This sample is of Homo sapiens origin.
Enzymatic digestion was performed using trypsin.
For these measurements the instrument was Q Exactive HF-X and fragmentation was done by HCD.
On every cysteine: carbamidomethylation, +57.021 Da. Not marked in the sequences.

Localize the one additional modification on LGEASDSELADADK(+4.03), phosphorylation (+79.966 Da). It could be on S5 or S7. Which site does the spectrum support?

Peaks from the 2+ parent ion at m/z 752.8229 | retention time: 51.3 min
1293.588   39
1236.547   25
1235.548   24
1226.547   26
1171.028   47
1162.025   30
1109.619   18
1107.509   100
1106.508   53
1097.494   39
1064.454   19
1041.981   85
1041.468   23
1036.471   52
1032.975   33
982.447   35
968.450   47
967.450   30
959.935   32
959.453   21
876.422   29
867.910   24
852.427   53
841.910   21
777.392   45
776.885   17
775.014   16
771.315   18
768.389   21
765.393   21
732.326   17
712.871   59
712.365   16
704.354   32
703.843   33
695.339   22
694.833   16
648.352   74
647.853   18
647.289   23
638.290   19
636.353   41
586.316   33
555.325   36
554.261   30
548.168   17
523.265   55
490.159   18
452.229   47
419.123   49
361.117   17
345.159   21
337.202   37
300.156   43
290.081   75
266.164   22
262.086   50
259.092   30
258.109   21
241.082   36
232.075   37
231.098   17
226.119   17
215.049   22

The ion evidence from y(8)+ at 852.427 and y(9)+ at 967.450 matches a modified S5 and not a modification on S7. The site turns out to be S5: LGEAS(+79.97)DSELADADK(+4.03).

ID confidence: near certain
Labelled peaks:
258.109	int(GEA)
266.164	y(2)+
300.156	b(3)+
337.202	y(3)+
452.229	y(4)+
523.265	y(5)+
554.261	y(11)-H3PO4++
636.353	y(6)+
647.289	y(13)-H3PO4++
765.393	y(7)+
771.315	b(8)-H3PO4+
852.427	y(8)+
967.450	y(9)+
1036.471	y(10)-H3PO4+
1107.509	y(11)-H3PO4+
1236.547	y(12)-H3PO4+
1293.588	y(13)-H3PO4+